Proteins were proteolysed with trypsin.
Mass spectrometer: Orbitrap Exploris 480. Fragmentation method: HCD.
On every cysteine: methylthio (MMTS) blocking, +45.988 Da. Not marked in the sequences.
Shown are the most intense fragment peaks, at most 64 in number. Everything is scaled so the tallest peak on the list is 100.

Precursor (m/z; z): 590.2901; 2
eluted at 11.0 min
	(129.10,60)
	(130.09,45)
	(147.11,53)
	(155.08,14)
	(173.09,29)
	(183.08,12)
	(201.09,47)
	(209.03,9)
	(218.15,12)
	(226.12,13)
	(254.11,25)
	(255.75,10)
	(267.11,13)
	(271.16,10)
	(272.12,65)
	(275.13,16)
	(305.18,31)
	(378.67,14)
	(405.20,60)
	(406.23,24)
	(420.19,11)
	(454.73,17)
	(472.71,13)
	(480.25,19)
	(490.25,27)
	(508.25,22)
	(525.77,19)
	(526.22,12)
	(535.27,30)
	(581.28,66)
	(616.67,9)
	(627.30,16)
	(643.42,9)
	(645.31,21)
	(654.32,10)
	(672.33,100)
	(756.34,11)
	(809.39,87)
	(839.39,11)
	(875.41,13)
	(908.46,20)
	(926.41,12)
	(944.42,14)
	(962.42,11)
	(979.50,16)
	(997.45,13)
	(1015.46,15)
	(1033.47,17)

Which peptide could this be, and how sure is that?
EAAVHHETSAK, 99%

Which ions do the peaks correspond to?
672.33 y6
809.39 y7
581.28 prec-H2O++
272.12 b3
405.20 y7++
129.10 y1-H2O
147.11 y1
201.09 b2
130.09 y1-NH3
305.18 y3
535.27 y5
173.09 a2
490.25 y9++
254.11 b3-H2O
406.23 y4
508.25 b5
645.31 b6
908.46 y8
525.77 y10++
480.25 a5
454.73 y8++
1033.47 b10
275.13 int HH
979.50 y9
627.30 b6-H2O
1015.46 b10-H2O
944.42 b9-H2O
378.67 b7-H2O++
267.11 int HE
472.71 b9-H2O++
875.41 b8
183.08 b2-H2O
218.15 y2
962.42 b9
756.34 b7-H2O
654.32 y6-H2O

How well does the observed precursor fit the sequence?
Calc. m/z 590.2913, error -2.0 ppm.